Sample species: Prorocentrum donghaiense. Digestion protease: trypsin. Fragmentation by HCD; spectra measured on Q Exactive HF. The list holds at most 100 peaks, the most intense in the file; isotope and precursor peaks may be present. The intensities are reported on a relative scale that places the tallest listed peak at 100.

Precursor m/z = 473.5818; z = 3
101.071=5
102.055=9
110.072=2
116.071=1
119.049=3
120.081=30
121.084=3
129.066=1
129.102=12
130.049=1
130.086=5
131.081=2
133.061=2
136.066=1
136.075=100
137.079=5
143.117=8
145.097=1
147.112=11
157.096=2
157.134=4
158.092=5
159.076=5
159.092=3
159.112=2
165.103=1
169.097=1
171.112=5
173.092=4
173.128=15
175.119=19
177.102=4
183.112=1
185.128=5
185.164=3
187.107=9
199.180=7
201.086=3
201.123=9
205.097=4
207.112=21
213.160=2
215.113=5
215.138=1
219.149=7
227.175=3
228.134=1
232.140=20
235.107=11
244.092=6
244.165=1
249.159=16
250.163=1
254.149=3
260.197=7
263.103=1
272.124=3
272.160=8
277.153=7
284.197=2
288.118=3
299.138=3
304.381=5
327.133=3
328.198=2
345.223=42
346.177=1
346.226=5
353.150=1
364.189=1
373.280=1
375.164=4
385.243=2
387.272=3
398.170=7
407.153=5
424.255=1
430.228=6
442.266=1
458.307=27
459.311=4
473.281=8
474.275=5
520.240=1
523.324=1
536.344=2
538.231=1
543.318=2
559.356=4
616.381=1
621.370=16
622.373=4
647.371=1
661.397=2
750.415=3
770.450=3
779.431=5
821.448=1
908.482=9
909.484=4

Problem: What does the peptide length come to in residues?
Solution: Number of residues: 12.

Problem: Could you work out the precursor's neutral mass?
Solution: Taking the proton mass 1.00728 off the m/z and then multiplying by 3 gives 1417.724 Da.

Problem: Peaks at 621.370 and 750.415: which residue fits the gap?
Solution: A difference of 129.045 is observed; it matches glutamate (E), residue mass 129.043.

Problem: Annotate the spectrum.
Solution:
E immonium: 102.055
SA-CO internal: 131.081
Y immonium: 136.075
Y immonium isotope: 137.079
IG-CO internal: 143.117
y1-NH3: 158.092
SA internal: 159.076
IG internal: 171.112
AE-CO internal: 173.092
LS-CO internal: 173.128
y1: 175.119
LS-H2O internal: 183.112
LI-CO internal: 199.180
AE internal: 201.086
LS internal: 201.123
a2: 207.112
y2-NH3: 215.113
LI internal: 227.175
y2: 232.140
b2: 235.107
YL-CO internal: 249.159
YL-CO internal isotope: 250.163
LSA-H2O internal: 254.149
LSA internal: 272.160
YL internal: 277.153
LIG internal: 284.197
SAE internal: 288.118
YY-CO internal: 299.138
YY internal: 327.133
y3-NH3: 328.198
y3: 345.223
y3 isotope: 346.226
b3: 398.170
y4: 458.307
y4 isotope: 459.311
y5: 621.370
y5 isotope: 622.373
y6: 750.415
y7: 821.448
y8: 908.482
y8 isotope: 909.484

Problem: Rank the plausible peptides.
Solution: AYYLSAEYLIGR (0.99)

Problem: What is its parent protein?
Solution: Alpha-1,4 glucan phosphorylase (PCOR1329_LOCUS20764, A0ABN9RHF7, Prorocentrum cordatum), residues 104 to 115 (other genes whose proteins hold it: 1).

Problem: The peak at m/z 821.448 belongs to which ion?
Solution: You are looking at y7 at m/z 821.448, which corresponds to the last 7 residues (AEYLIGR), charge 1+.